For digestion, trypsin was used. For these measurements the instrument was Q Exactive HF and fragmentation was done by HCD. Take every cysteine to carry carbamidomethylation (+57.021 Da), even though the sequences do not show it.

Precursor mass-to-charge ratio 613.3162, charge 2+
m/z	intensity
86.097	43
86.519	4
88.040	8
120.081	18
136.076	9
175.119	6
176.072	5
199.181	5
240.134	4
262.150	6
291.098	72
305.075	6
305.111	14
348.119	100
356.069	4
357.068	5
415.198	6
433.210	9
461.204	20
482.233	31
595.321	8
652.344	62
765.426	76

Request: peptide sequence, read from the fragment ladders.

Neutral precursor mass: 1224.618 Da, from m/z 613.3162 at charge 2+.

Here is the y series, read from the C-terminus and starting from water plus a proton (19.018):
y1 175.119: +156.101 = R
y2 262.150: +87.031 = S
y4 482.233: +220.083 = a gap consistent with G + Y
y5 595.321: +113.088 = L/I
y6 652.344: +57.023 = G
y7 765.426: +113.082 = L/I
End of the y ladder to MH+: 460.20 = a gap that this step does not resolve

Beginning at a proton (1.007), read the b ions from the N-terminus:
b1 176.072: +175.065 = F with the terminal +27.99
b2 291.098: +115.026 = D
b3 348.119: +57.021 = G
b4 461.204: +113.085 = L/I

That gives [+27.9949]-FDGLLGL<gap 220.083>SR; these steps do not settle the rest. Any L could be I.

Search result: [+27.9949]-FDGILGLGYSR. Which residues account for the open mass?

220.083 = GY (calculated 220.085)
Peptide mass: 1224.614 Da (calculated).

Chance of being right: 0.90
Peak annotations: 175.119 -> y1, 262.150 -> y2, 482.233 -> y4, 595.321 -> y5, 652.344 -> y6, 765.426 -> y7, 176.072 -> b1, 291.098 -> b2, 348.119 -> b3, 461.204 -> b4, 433.210 -> a4, 86.097 -> L/I immonium, 88.040 -> D immonium, 120.081 -> F immonium, 136.076 -> Y immonium